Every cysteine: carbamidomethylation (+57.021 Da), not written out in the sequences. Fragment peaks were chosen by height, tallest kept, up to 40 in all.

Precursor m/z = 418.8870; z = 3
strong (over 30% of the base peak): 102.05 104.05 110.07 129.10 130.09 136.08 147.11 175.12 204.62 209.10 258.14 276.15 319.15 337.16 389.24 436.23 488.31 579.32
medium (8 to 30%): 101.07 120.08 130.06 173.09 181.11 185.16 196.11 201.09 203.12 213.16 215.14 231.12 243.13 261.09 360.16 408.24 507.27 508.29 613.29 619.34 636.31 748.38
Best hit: HAQVAEMVLEK, very strong
Share of listed intensity explained: 83%; Bond coverage: 9 of 10; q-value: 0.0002; Source protein: Transcription termination factor Rho (rho, A0A0K2G8R5); Protein positions: 244-254; Protein's organism: Nitrospira moscoviensis
Peaks accounted for: b3-H2O 319.15 | b4 436.23 | b3 337.16 | imm H 110.07 | b2 209.10 | y1-H2O 129.10 | y1 147.11 | y2-H2O 258.14 | imm E 102.05 | imm M 104.05 | y3 389.24 | y2 276.15 | y1-NH3 130.09 | y4 488.31 | b5 507.27 | a4 408.24 | y5 619.34 | internal EM 261.09 | internal MV 231.12 | b6 636.31 | internal MV-CO 203.12 | y6 748.38 | internal LE 243.13 | internal VL-CO 185.16 | internal AE 201.09 | imm Q 101.07 | internal EMV 360.16 | a2 181.11 | internal AE-CO 173.09 | internal LE-CO 215.14 | internal VL 213.16

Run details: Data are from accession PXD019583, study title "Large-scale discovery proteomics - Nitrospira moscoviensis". The sample originates from Nitrospira moscoviensis. Enzyme used for proteolysis: trypsin. Measured on Q Exactive.